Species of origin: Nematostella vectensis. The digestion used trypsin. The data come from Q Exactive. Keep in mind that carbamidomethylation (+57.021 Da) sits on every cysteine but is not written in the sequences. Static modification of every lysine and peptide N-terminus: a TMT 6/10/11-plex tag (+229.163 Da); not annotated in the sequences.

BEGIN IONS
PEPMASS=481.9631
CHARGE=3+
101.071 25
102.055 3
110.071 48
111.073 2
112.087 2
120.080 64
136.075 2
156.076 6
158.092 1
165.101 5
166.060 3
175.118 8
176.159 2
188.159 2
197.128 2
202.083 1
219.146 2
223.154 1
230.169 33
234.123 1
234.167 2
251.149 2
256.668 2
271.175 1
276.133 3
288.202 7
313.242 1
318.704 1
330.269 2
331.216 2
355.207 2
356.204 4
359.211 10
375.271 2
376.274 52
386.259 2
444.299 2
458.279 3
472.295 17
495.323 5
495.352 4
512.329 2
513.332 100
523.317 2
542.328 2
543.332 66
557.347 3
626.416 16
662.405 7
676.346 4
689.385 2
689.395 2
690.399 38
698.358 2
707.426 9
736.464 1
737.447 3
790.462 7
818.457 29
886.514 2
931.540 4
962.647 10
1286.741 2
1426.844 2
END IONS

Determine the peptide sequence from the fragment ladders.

The precursor at m/z 481.9631 with charge 3+ has a neutral mass of 1442.867 Da.

y series | from C-terminus | start H2O + H+ (19.018):
y1 376.274: +357.256 = K(+229.16)
y2 513.332: +137.058 = H
y3 626.416: +113.084 = L/I
Subtracting the last y ion from MH+: 817.46 = an unresolved gap

b fragments, read from the N-terminus, starting with one proton (1.007):
b1 359.211: +358.204 = E with the terminal +229.16
b2 472.295: +113.084 = L/I
b3 543.332: +71.037 = A
b4 690.399: +147.067 = F
b5 818.457: +128.058 = Q
b6 931.540: +113.083 = L/I
Gap from the last b ion to MH+ - H2O: 494.32 = a mass that would fit H + K(+229.16)

The match is the peptide ELAFQIHK. Its calculated mass is 1442.865 Da. The masses do not tell L from I, so that choice is not read from the ladders.

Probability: 99%
Fragment ions: 376.274 [y1], 513.332 [y2], 626.416 [y3], 359.211 [b1], 472.295 [b2], 543.332 [b3], 690.399 [b4], 818.457 [b5], 931.540 [b6], 495.323 [y2-H2O], 736.464 [y4-H2O], 737.447 [y4-NH3], 331.216 [a1], 444.299 [a2], 662.405 [a4], 790.462 [a5], 223.154 [int(IH-CO)], 251.149 [int(IH)], 276.133 [int(FQ)], 101.071 [immonium Q], 102.055 [immonium E], 110.071 [immonium H], 120.080 [immonium F], 230.169 [intact tag], 111.073 [immonium H isotope]